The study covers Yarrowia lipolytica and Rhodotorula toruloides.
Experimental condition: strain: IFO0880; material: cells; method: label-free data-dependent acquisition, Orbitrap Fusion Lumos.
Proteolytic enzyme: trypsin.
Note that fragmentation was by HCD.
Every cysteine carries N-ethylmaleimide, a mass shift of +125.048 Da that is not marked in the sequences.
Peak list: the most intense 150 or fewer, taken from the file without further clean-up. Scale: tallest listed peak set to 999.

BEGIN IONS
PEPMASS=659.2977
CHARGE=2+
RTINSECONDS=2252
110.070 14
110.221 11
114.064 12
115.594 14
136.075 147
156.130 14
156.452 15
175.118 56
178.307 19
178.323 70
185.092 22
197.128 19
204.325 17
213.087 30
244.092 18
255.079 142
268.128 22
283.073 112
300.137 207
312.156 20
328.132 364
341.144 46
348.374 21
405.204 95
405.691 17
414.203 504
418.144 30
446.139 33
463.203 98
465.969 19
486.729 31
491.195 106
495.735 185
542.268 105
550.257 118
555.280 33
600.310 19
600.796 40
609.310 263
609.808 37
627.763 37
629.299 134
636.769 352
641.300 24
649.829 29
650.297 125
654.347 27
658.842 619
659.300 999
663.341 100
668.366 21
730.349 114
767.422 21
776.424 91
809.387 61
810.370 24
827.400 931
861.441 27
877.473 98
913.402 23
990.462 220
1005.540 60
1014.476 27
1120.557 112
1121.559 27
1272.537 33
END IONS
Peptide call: CVYPTSHTER 0.99
PTMs: only the fixed ones
Share of listed intensity explained: 61%
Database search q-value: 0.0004
Annotation: 110.070: imm(H), 136.075: imm(Y), 175.118: y1, 300.137: a2, 328.132: b2, 405.204: y3, 405.691: y7-17^2+, 414.203: y7^2+, 463.203: a3, 486.729: y8-18^2+, 491.195: b3, 495.735: y8^2+, 542.268: y4, 629.299: y5, 650.297: p-18^2+, 659.300: p^2+, 730.349: y6, 809.387: y7-18, 810.370: y7-17, 827.400: y7, 990.462: y8
Apparently also in the isolation window: VPDQTLISNSSR/2 at m/z 658.84, with 197.128: b2, 312.156: b3, 550.257: y5, 654.347: b6, 663.341: y6, 776.424: y7, 877.473: y8, 1120.557: y10